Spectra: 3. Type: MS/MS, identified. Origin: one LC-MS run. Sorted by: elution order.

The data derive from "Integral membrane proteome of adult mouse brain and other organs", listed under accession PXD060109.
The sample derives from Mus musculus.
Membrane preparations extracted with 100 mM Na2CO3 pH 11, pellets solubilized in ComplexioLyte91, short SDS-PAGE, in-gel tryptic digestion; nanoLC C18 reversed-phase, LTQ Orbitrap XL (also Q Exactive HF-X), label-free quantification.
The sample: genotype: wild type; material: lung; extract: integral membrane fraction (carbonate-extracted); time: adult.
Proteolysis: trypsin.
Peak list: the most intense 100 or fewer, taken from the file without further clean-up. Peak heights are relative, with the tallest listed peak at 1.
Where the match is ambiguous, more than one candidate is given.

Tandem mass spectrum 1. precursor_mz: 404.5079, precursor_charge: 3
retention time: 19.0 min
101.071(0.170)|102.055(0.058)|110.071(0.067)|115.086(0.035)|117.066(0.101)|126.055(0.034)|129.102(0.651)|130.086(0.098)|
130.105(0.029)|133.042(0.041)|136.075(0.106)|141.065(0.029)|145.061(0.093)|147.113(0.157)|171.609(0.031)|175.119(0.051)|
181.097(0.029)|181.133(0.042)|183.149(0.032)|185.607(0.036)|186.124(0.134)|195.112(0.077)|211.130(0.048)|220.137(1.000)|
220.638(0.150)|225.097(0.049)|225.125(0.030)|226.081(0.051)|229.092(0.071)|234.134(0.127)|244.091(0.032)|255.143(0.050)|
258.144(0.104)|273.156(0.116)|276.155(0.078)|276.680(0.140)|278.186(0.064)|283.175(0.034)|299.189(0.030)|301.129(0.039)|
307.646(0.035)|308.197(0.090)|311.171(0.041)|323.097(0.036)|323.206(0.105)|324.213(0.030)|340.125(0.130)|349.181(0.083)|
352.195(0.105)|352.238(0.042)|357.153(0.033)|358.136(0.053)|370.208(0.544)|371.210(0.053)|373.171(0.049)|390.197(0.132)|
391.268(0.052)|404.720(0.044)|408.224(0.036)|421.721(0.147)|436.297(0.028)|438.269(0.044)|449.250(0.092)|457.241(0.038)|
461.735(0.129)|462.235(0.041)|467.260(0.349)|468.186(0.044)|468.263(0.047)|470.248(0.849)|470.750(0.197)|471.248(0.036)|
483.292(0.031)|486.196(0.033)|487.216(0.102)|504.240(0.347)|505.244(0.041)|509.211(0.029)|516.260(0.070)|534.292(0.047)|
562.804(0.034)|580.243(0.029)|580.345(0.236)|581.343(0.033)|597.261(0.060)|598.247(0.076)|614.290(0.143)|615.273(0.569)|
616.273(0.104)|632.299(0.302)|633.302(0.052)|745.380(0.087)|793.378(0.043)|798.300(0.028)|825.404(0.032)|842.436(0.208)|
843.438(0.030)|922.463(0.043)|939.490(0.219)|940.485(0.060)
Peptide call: LYHSDSC[+57.0215]SSR (0.90)
Explained peaks:
110.071 immonium H
133.042 immonium C(cam)
136.075 immonium Y
175.119 y1
349.181 y3
468.186 y8^2+
509.211 y4
798.300 y7
Likely also present: SGKPPLQNNEK (3+), giving b2 145.061, y1 147.113, b3 273.156, y2 276.155, b4 370.208, y3 390.197, b5 467.260, y4 504.240, b6 580.345, y5 632.299, y6 745.380, y7 842.436, y8 939.490

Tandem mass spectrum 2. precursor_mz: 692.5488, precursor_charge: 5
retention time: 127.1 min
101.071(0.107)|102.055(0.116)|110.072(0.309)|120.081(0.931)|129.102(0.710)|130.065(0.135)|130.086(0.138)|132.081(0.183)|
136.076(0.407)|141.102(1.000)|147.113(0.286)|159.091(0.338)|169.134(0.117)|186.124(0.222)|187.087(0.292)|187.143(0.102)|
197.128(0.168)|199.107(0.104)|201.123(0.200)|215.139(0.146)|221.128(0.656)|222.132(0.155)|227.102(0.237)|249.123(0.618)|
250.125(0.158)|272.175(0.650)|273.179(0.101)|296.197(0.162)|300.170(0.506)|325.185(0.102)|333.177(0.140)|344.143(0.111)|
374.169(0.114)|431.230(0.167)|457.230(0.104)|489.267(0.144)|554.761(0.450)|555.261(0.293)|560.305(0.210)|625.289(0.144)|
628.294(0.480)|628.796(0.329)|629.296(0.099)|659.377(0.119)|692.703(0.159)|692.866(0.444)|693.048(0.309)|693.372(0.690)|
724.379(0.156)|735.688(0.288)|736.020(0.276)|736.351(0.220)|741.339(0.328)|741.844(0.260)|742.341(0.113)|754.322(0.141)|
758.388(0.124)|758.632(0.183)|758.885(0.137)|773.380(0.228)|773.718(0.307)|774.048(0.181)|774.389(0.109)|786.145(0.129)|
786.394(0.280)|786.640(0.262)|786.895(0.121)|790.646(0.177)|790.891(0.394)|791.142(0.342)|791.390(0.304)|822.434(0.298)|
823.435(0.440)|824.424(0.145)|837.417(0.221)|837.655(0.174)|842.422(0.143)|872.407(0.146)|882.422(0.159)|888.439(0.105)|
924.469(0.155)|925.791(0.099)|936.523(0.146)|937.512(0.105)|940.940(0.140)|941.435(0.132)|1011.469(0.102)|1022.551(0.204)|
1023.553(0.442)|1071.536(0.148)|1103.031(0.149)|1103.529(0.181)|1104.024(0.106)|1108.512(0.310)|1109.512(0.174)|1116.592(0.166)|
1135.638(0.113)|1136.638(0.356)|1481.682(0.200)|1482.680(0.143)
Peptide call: LWEAGKLDLDLPVQHYVPEFPEKEYEGEK (0.99)
Explained peaks:
101.071 immonium Q
102.055 immonium E
110.072 immonium H
120.081 immonium F
129.102 y1-H2O
130.086 y1-NH3
136.076 immonium Y
147.113 y1
159.091 immonium W
272.175 a2
273.179 a2 13C
300.170 b2
325.185 int. PVQ
333.177 y3
344.143 int. DLD
374.169 int. PEF
457.230 int. LDLD
554.761 y9^2+
555.261 y9^2+ 13C
625.289 y5
628.294 y10^2+
628.796 y10^2+ 13C
629.296 y10^2+ 13C2
724.379 int. PVQHYV
735.688 y18^3+
736.020 y18^3+ 13C
736.351 y18^3+ 13C2
741.339 y12^2+
741.844 y12^2+ 13C
742.341 y12^2+ 13C2
754.322 y6
773.380 y19^3+
773.718 y19^3+ 13C
774.048 y19^3+ 13C2
774.389 y19^3+ 13C3
872.407 y14^2+
882.422 y7
940.940 y15^2+
941.435 y15^2+ 13C
1011.469 y8
1103.031 y18^2+
1103.529 y18^2+ 13C
1104.024 y18^2+ 13C2
1108.512 y9
1109.512 y9 13C
1481.682 y12
1482.680 y12 13C

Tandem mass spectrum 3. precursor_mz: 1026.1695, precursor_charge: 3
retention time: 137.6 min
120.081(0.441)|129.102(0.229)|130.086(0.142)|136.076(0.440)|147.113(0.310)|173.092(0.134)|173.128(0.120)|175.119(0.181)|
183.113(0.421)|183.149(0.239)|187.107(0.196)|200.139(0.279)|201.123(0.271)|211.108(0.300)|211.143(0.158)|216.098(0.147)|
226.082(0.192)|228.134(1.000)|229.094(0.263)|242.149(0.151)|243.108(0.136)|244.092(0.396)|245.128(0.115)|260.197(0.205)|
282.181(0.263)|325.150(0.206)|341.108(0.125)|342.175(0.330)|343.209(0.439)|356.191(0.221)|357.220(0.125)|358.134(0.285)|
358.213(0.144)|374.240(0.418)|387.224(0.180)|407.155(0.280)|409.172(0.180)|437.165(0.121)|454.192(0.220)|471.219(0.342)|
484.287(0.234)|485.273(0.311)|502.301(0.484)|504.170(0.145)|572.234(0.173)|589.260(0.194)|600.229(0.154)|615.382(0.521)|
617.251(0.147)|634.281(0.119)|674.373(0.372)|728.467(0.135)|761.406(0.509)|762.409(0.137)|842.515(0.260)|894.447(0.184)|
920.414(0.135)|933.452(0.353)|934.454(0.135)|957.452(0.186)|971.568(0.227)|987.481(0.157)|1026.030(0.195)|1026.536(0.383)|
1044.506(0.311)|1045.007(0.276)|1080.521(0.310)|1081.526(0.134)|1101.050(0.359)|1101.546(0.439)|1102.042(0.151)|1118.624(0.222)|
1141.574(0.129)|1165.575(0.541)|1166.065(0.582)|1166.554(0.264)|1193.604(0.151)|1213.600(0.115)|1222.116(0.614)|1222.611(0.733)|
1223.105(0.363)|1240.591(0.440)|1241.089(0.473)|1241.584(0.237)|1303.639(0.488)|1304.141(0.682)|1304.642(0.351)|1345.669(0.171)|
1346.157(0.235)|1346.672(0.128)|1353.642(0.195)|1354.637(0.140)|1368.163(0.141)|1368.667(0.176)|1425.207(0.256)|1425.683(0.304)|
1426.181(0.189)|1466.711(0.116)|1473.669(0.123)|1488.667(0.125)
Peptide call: LNNEYLELNYREDEYFENIIQNLK (0.99)
Explained peaks:
120.081 immonium F
129.102 y1-H2O
130.086 y1-NH3
136.076 immonium Y
147.113 y1
200.139 a2
211.108 b2-NH3
216.098 int. NE-CO
226.082 int. NE-H2O
228.134 b2
229.094 int. NN
242.149 int. IQ
243.108 int. QN
244.092 int. NE
260.197 y2
325.150 b3-NH3
342.175 b3
356.191 int. IQN
357.220 y3-NH3
358.134 int. NNE
374.240 y3
407.155 int. NEY
454.192 b4-NH3
471.219 b4
484.287 y4-H2O
485.273 y4-NH3
502.301 y4
615.382 y5
617.251 b5-NH3
634.281 b5
728.467 y6
842.515 y7
971.568 y8
987.481 y15^2+
1044.506 y16^2+
1045.007 y16^2+ 13C
1101.050 y17^2+
1101.546 y17^2+ 13C
1102.042 y17^2+ 13C2
1118.624 y9
1165.575 y18^2+
1213.600 y19-NH3^2+
1222.116 y19^2+
1222.611 y19^2+ 13C
1223.105 y19^2+ 13C2
1303.639 y20^2+
1304.141 y20^2+ 13C
1304.642 y20^2+ 13C2
1368.163 y21^2+
1368.667 y21^2+ 13C
1425.207 y22^2+
1473.669 y23-NH3^2+